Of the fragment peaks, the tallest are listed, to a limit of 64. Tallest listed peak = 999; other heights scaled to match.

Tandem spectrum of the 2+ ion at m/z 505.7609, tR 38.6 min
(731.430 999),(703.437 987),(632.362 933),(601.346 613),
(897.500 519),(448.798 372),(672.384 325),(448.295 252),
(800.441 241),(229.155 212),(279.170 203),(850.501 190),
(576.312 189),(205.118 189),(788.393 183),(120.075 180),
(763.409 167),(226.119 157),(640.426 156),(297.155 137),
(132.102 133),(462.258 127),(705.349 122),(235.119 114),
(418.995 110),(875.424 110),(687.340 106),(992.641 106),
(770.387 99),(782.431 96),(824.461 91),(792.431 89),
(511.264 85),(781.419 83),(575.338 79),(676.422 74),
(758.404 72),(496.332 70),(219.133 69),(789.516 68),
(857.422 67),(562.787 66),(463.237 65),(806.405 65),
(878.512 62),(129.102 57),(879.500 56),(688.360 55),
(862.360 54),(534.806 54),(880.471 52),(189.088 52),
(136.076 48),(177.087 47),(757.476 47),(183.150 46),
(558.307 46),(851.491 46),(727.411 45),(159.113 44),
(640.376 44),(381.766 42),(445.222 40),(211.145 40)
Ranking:
- HPIDIETSV - 90%
Chemical formula: C44H71N11O16; Matched intensity: 11%; Backbone bonds with an ion: 4 of 8; Residues the ladder does not order: H1-P2, I3-I5, S8-V9
Fragment matches:
(731.430 999) <?>,(703.437 987) <?>,(632.362 933) <?>,(601.346 613) <?>,
(897.500 519) <?>,(448.798 372) <?>,(672.384 325) <?>,(448.295 252) <?>,
(800.441 241) <?>,(229.155 212) <?>,(279.170 203) <?>,(850.501 190) <?>,
(576.312 189) <b5>,(205.118 189) <y2>,(788.393 183) <b7-18>,(120.075 180) <?>,
(763.409 167) <?>,(226.119 157) <?>,(640.426 156) <?>,(297.155 137) <?>,
(132.102 133) <?>,(462.258 127) <?>,(705.349 122) <b6>,(235.119 114) <b2>,
(418.995 110) <?>,(875.424 110) <b8-18>,(687.340 106) <b6-18>,(992.641 106) <?>,
(770.387 99) <?>,(782.431 96) <?>,(824.461 91) <?>,(792.431 89) <?>,
(511.264 85) <?>,(781.419 83) <?>,(575.338 79) <?>,(676.422 74) <?>,
(758.404 72) <?>,(496.332 70) <?>,(219.133 69) <?>,(789.516 68) <?>,
(857.422 67) <?>,(562.787 66) <?>,(463.237 65) <?>,(806.405 65) <b7>,
(878.512 62) <?>,(129.102 57) <?>,(879.500 56) <?>,(688.360 55) <?>,
(862.360 54) <?>,(534.806 54) <?>,(880.471 52) <?>,(189.088 52) <?>,
(136.076 48) <?>,(177.087 47) <?>,(757.476 47) <?>,(183.150 46) <?>,
(558.307 46) <b5-18>,(851.491 46) <?>,(727.411 45) <?>,(159.113 44) <?>,
(640.376 44) <?>,(381.766 42) <?>,(445.222 40) <b4-18>,(211.145 40) <?>

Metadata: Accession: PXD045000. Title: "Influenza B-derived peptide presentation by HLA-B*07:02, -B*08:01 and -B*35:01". Taxon: Homo sapiens. The sample: strain: C1R.B*07:02; material: B-lymphoblastoid cells; genotype: transfected with HLA-B*07:02; treatment: uninfected; extract: HLA class I peptides immunopurified with W6/32 antibody; fraction: pool 5. The samples were not digested with a protease. Instrument of acquisition: Q Exactive.